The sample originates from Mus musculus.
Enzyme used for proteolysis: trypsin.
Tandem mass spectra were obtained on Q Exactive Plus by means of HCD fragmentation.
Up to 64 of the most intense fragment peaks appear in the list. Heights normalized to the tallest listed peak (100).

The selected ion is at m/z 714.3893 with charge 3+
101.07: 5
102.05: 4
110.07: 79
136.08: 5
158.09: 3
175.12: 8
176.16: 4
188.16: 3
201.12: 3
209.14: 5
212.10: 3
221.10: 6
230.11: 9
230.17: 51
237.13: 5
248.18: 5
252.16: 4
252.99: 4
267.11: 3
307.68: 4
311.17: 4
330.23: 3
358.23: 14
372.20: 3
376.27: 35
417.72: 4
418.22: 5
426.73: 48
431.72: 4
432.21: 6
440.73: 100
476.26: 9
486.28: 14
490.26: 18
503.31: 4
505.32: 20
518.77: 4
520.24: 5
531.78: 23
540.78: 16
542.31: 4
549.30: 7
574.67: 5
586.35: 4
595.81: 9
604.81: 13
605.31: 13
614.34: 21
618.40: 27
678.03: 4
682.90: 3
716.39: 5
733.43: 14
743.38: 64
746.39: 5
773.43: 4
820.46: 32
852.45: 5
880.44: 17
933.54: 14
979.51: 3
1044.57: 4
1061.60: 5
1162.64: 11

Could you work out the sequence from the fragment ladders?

The neutral mass of the precursor (m/z 714.3893, 3+) is 2140.146 Da.

Reading the y ions from the C-terminus, with water plus a proton (19.018) as the start:
y1 376.27: +357.25 = K(+229.16)
y2 505.32: +129.05 = E
y3 618.40: +113.08 = L/I
y4 733.43: +115.03 = D
y5 820.46: +87.03 = S
y6 933.54: +113.08 = L/I
y7 1061.60: +128.06 = Q
y8 1162.64: +101.04 = T
Interval from the last y ion to the full peptide (MH+): 978.51 = a gap that this step does not resolve

b series, read from the N-terminus, beginning at a proton (1.007):
b1 358.23: +357.22 = Q with the terminal +229.16
b2 486.28: +128.05 = Q
b3 614.34: +128.06 = Q
b4 743.38: +129.04 = E
b5 880.44: +137.06 = H
b6 979.51: +99.07 = V

With a calculated mass of 2140.153 Da, [+229.1629]-QQQEHVTQLSDLEK[+229.1629] is the matched peptide. These steps cannot tell L from I.

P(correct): 0.99
Ion assignments: imm. Q (101.07); imm. E (102.05); imm. H (110.07); internal VT (201.12); internal HV-CO (209.14); internal TQ-H2O (212.10); internal TQ (230.11); intact tag (230.17); internal HV (237.13); internal EH (267.11); a1 (330.23); b1 (358.23); y1 (376.27); b5-H2O^2 (431.72); b5-NH3^2 (432.21); b5^2 (440.73); b2 (486.28); b6^2 (490.26); y2 (505.32); b7-H2O^2 (531.78); b7^2 (540.78); a3 (586.35); b8-H2O^2 (595.81); b8^2 (604.81); b8^2+i (605.31); b3 (614.34); y3 (618.40); y4-NH3 (716.39); y4 (733.43); b4 (743.38); y5 (820.46); a5 (852.45); b5 (880.44); y6 (933.54); b6 (979.51); y7-NH3 (1044.57); y7 (1061.60); y8 (1162.64)